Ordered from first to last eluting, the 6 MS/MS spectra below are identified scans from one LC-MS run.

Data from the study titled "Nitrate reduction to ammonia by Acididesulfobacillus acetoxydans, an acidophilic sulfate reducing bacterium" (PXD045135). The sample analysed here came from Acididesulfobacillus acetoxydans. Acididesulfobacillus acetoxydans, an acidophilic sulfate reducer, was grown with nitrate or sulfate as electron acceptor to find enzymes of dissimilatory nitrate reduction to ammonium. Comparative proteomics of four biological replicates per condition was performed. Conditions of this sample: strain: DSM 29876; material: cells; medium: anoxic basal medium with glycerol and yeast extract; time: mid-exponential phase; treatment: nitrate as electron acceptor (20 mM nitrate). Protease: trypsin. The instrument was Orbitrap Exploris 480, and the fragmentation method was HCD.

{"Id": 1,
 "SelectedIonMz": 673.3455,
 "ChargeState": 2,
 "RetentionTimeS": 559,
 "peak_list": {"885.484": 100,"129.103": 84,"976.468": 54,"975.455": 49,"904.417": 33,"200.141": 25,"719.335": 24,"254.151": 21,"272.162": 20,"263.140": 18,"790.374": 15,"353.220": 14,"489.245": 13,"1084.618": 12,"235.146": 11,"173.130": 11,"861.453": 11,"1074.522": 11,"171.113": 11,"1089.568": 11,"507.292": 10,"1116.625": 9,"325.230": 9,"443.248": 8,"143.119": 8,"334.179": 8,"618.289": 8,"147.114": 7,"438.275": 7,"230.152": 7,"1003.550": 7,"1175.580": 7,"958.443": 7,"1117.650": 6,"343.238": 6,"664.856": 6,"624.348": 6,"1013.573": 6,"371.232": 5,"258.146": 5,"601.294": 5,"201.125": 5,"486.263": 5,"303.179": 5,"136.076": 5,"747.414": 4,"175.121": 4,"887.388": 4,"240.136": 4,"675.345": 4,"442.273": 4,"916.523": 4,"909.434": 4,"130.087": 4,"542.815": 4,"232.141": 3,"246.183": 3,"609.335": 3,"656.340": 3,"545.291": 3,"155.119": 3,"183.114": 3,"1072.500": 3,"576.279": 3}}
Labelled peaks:
143.119: a(2)
171.113: b(2)
175.121: y(1)
232.141: y(2)
254.151: b(3)-H2O
272.162: b(3)
303.179: y(3)
343.238: a(4)
353.220: b(4)-H2O
371.232: b(4)
442.273: b(5)
489.245: y(5)
609.335: b(7)-H2O
618.289: y(6)
719.335: y(7)
790.374: y(8)
887.388: y(9)-NH3
904.417: y(9)
975.455: y(10)
1074.522: y(11)
1175.580: y(12)
Assignment: VATVANATEGEAGR (99%)
Intensity explained: 34%; Protein's organism: Acididesulfobacillus acetoxydans
Another precursor seems to contribute: VYAKPLVQGESR, charge 2, m/z 673.88; its peaks: b(2) 263.140, b(3) 334.179, y(5) 576.279, y(6) 675.345, y(8) 885.484, y(10) 1084.618

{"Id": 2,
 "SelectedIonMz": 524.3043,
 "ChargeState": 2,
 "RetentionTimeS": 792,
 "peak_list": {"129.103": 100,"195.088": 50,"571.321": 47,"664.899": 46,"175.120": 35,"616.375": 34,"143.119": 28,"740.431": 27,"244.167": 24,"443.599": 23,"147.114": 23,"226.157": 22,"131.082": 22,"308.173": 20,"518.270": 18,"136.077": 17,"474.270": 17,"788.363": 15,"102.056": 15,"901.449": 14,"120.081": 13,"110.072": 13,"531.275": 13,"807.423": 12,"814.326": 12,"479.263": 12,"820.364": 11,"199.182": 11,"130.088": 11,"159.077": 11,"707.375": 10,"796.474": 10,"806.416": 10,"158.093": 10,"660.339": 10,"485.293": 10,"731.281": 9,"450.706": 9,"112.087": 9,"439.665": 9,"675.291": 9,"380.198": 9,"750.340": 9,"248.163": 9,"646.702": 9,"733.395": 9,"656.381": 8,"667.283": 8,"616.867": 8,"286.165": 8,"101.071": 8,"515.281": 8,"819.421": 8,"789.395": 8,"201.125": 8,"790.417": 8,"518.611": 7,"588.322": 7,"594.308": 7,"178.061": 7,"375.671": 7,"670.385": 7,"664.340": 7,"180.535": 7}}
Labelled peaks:
110.072: H immonium
129.103: y(1)-H2O
130.088: y(1)-NH3
147.114: y(1)
195.088: b(2)
226.157: y(2)-H2O
244.167: y(2)
308.173: b(3)
740.431: y(7)
Assignment: GHIPNVSVPK (90%)
Intensity explained: 29%; Protein's organism: Acididesulfobacillus acetoxydans

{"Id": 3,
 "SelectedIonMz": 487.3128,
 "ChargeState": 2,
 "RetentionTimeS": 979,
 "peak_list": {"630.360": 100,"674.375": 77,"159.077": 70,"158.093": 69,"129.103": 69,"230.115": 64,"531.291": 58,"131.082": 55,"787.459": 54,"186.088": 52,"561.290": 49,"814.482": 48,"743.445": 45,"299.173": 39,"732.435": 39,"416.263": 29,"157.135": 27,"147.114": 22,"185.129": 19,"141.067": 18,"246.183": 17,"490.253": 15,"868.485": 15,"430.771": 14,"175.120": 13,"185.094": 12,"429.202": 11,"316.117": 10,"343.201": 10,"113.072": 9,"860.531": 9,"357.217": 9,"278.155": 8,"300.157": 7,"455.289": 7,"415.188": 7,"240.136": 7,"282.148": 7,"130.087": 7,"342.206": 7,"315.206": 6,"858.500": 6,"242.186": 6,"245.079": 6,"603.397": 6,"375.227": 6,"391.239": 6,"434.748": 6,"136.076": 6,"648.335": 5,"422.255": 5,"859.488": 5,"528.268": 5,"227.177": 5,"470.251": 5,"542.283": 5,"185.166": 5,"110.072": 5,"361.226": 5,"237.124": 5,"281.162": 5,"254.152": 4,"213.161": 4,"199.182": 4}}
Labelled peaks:
129.103: y(1)-H2O
130.087: y(1)-NH3
147.114: y(1)
242.186: b(2)
278.155: y(2)
391.239: y(3)
422.255: y(7)-NH3^2+
430.771: y(7)^2+
603.397: y(5)
732.435: y(6)
860.531: y(7)
Assignment: LKEVILMK (90%)
Intensity explained: 14%; Protein's organism: Acididesulfobacillus acetoxydans
Another precursor seems to contribute: SAALVDIQR, charge 2, m/z 486.78; its peaks: b(2) 159.077, y(1) 175.120, b(3) 230.115, b(4) 343.201, y(3) 416.263, y(4) 531.291, y(5) 630.360, y(6) 743.445, y(7) 814.482

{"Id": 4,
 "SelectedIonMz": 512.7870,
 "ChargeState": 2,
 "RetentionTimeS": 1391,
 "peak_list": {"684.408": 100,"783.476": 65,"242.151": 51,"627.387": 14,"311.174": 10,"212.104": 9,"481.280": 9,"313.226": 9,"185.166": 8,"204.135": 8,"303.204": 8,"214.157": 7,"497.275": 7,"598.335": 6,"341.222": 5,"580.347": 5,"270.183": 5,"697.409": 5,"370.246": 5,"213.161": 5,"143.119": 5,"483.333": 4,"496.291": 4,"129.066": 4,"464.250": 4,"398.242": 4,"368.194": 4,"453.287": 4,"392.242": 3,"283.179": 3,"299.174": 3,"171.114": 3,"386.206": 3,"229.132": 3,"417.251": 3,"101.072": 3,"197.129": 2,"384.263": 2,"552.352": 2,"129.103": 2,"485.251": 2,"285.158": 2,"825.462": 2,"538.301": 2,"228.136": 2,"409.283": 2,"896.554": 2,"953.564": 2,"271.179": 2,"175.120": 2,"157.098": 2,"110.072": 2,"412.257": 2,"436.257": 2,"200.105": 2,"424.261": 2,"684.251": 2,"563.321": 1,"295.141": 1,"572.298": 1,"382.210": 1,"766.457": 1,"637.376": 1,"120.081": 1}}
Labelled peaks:
101.072: a(2)
120.081: F immonium
129.066: b(2)
175.120: y(1)
200.105: b(3)
485.251: y(3)
598.335: y(4)
697.409: y(5)
825.462: y(6)
Assignment: AGAQVLFYR (90%)
Intensity explained: 6%; Protein's organism: Acididesulfobacillus acetoxydans
Another precursor seems to contribute: AGIVGLPNVGK, charge 2, m/z 512.81; its peaks: y(2) 204.135, b(3) 242.151, y(3) 303.204, b(4) 341.222, b(5) 398.242, y(4) 417.251, y(6) 627.387, y(7) 684.408, y(8) 783.476

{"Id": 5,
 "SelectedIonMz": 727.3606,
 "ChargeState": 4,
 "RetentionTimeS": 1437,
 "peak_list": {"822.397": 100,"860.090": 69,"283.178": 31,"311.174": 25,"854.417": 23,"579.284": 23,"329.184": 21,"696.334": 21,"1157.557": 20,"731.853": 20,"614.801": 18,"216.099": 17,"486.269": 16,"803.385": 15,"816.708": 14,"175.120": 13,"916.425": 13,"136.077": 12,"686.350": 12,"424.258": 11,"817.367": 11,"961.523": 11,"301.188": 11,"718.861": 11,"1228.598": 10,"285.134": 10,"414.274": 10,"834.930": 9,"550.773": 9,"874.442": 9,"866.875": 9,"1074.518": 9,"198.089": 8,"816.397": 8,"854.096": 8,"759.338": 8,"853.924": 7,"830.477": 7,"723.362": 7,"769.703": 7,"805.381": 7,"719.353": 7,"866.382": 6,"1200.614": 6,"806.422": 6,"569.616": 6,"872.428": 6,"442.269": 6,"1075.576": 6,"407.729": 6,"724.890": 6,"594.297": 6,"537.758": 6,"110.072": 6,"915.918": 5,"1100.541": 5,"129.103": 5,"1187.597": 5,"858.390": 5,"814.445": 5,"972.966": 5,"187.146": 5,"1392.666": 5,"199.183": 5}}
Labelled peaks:
136.077: Y immonium
175.120: y(1)
198.089: b(3)-H2O
216.099: b(3)
301.188: a(4)
311.174: b(4)-H2O
329.184: b(4)
407.729: y(7)^2+
414.274: a(5)
424.258: b(5)-H2O
442.269: b(5)
486.269: y(4)
550.773: y(11)^2+
569.616: y(17)^3+
579.284: y(12)^2+
614.801: y(13)^2+
686.350: y(6)
696.334: y(14)^2+
731.853: y(15)^2+
769.703: y(22)^3+
803.385: y(23)^3+
805.381: y(16)^2+
814.445: y(7)
822.397: y(24)^3+
853.924: y(17)^2+
860.090: y(25)^3+
1100.541: y(11)
1157.557: y(12)
1200.614: b(12)
1228.598: y(13)
Assignment: GGTILGTTNRDNPFAYAGGGGDKAEPVDR (99%)
Intensity explained: 64%; Protein's organism: Acididesulfobacillus acetoxydans

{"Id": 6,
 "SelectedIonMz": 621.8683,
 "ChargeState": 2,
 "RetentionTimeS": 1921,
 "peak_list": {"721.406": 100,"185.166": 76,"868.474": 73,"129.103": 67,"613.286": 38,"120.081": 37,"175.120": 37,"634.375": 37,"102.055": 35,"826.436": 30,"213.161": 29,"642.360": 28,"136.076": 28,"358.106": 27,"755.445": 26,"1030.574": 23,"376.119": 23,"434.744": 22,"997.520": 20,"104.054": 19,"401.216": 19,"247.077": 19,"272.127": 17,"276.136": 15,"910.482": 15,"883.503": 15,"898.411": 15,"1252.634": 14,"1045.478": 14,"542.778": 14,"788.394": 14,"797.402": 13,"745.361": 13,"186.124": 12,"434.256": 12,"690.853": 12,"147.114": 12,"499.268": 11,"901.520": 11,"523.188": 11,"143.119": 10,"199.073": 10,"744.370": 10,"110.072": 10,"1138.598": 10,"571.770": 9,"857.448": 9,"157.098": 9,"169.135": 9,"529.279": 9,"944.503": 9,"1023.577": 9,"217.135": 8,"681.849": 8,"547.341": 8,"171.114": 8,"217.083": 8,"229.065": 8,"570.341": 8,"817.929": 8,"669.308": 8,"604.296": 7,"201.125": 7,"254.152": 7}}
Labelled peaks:
102.055: E immonium
120.081: F immonium
175.120: y(1)
185.166: a(2)
213.161: b(2)
401.216: y(3)
529.279: y(4)
642.360: y(5)
755.445: y(6)
883.503: y(7)
1030.574: y(8)
Assignment: VLFQILQPER (99%)
Intensity explained: 27%; Protein's organism: Acididesulfobacillus acetoxydans
Another precursor seems to contribute: LVGTIQNDILKEYMAR, charge 3, m/z 622.01; its peaks: y(5) 669.308, y(6) 797.402, y(7) 910.482, y(8) 1023.577, y(9) 1138.598, y(10) 1252.634